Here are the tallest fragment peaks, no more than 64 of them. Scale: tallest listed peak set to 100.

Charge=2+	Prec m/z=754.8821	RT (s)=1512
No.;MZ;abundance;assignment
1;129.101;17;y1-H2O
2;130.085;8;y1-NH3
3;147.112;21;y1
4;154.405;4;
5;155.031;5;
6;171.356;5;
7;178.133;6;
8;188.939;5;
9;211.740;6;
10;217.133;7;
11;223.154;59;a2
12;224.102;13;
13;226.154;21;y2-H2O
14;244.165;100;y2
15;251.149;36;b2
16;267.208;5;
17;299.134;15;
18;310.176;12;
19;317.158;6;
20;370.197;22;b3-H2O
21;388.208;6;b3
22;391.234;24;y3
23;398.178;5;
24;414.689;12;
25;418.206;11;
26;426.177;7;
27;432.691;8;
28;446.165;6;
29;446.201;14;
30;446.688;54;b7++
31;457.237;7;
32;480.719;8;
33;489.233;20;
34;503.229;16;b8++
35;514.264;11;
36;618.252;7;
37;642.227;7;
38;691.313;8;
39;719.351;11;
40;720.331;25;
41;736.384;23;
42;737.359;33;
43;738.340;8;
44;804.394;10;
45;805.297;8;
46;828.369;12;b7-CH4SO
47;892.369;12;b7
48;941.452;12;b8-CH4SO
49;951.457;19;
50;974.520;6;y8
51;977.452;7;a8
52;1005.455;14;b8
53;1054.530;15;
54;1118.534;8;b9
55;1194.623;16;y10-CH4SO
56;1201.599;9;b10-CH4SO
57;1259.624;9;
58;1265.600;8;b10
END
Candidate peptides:
1. HIHM[Oxidation]ENNILFPK (almost certain)
Calculated mass: 1507.7606 Da; Share of listed intensity explained: 56%; Cleavages seen: 8 of 11; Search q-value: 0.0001; Taxon: Flavobacterium johnsoniae; Order not shown by the fragments: H1-I2, E5-N7

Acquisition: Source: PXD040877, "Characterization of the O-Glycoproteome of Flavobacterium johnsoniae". The origin of the sample is Flavobacterium johnsoniae UW101. Experimental condition: strain: UW101; material: soluble fraction; extract: SDS-PAGE gel bands, trypsin digest. Proteins were digested with trypsin. MS instrument: Orbitrap Fusion Lumos.